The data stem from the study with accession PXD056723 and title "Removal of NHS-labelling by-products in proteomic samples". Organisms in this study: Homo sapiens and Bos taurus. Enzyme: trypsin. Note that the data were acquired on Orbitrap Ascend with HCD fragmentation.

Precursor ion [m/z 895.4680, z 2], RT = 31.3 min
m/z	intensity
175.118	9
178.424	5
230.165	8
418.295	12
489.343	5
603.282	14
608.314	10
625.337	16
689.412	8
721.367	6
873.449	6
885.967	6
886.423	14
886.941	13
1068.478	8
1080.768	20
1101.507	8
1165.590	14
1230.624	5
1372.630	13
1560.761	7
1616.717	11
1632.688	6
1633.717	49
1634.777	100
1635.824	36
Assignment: (tmtpro)-LAAESSSSQPPQQR
ID confidence: 0.90
Mods: a TMTpro tag on the N-terminus
Chemical formula: C68[13C]7H125N21[15N]2O27
Calculated monoisotopic mass: 1788.9291 Da
Precursor mass error: -4.3 ppm
Share of listed intensity explained: 25%
Matched peaks: y1 (175.118), b1 (418.295), y5-NH3 (608.314), y5 (625.337), b4 (689.412), parent-NH3++ (886.941), y10 (1101.507), b9 (1165.590), y13 (1372.630)